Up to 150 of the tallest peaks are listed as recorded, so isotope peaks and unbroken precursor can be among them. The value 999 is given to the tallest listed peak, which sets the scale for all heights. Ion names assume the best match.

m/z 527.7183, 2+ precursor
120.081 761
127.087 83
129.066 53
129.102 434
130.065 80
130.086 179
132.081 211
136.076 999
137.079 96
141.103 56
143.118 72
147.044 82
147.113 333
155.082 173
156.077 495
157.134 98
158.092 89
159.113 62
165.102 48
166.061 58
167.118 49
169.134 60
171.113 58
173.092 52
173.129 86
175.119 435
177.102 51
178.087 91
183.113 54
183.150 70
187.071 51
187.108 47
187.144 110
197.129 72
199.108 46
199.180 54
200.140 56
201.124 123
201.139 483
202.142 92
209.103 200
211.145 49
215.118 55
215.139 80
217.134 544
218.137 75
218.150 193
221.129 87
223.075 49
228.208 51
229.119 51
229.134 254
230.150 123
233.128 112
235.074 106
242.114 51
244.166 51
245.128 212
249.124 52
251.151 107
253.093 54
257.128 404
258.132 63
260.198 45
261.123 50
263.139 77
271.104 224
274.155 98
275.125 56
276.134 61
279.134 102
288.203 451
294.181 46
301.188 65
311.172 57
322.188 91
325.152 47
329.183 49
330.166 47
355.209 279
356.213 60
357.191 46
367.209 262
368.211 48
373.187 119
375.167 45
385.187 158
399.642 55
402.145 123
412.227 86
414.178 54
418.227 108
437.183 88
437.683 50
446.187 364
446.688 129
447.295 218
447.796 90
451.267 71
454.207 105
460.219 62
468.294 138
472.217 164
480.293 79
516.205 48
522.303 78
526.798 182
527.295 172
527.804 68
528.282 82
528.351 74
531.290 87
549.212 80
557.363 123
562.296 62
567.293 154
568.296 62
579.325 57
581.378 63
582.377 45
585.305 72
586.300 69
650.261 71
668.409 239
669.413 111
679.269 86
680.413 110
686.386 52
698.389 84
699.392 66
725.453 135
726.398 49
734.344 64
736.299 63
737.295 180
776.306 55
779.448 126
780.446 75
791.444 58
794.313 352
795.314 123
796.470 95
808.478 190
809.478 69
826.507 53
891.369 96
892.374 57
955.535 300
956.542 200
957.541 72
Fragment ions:
156.077,y1 +H
271.104,y2 +D
402.145,y3 +M
549.212,y4 +F
650.261,y5 +T
737.295,y6 +S
794.313,y7 +G
891.369,y8 +P
446.187,y8²⁺
261.123,b2 +YP
253.093,y2-H2O
776.306,y7-H2O
437.183,y8-H2O²⁺
233.128,a2
242.114,PGS internal
120.081,imm. F
136.076,imm. Y
137.079,imm. Y M+1
437.683,y8-H2O²⁺ M+1
446.688,y8²⁺ M+1
795.314,y7 M+1
892.374,y8 M+1
Rank 1: YPGSTFMDH [secure]
PTMs: none; Precursor mass error: -0.5 ppm; Matched intensity: 24%; Protein's organism: Homo sapiens; Cleavage: one end was not made by the enzyme

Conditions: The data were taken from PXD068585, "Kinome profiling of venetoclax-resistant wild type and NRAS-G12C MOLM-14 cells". Organism(s): Homo sapiens. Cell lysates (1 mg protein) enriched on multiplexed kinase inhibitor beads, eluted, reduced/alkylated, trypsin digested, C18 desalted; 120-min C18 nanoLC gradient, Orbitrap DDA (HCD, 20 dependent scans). Experimental condition: strain: MOLM-14; material: cells; genotype: NRAS G12C; extract: multiplexed kinase inhibitor bead enrichment. Cleaved with trypsin. Instrument: Q Exactive HF (fragmentation by HCD).